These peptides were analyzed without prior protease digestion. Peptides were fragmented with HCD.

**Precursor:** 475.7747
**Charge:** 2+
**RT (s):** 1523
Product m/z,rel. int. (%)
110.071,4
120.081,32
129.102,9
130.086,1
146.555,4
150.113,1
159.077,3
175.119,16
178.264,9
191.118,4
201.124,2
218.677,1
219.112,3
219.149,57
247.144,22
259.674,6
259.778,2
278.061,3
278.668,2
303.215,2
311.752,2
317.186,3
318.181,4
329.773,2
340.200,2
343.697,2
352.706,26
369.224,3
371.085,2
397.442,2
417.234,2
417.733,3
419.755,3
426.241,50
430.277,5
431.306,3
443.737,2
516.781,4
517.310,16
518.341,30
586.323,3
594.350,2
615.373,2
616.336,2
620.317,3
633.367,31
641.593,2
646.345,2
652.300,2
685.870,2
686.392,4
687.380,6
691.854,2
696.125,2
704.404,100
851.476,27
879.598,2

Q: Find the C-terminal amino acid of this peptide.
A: R, arginine.

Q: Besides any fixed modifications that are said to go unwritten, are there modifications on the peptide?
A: Nope.

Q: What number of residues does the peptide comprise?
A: Residue count: 8.

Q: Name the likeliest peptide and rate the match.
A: VFADSKKR
Confidence: 99%

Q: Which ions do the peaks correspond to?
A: 120.081 [Imm-F]; 175.119 [y1+]; 191.118 [int(FA-CO)]; 219.112 [int(FA)]; 219.149 [a2+]; 247.144 [b2+]; 259.674 [y4++]; 303.215 [y2+]; 317.186 [y5++]; 318.181 [b3+]; 343.697 [y6-H2O++]; 352.706 [y6++]; 417.234 [y7-H2O++]; 426.241 [y7++]; 431.306 [y3+]; 518.341 [y4+]; 616.336 [y5-NH3+]; 633.367 [y5+]; 686.392 [y6-H2O+]; 687.380 [y6-NH3+]; 704.404 [y6+]; 851.476 [y7+]

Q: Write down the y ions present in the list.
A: y1, y2, y3, y4, y5, y6 and y7.

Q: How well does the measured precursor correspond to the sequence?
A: Error +0.3 ppm vs. calculated m/z 475.7745.

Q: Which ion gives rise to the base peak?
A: The signal at m/z 704.404 is annotated y6+: the last 6 residues (ADSKKR), charge 1+.

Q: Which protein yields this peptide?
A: Phosphatidylinositol 3,4,5-trisphosphate 5-phosphatase 1 (INPP5D, Q92835), residues 374 to 381.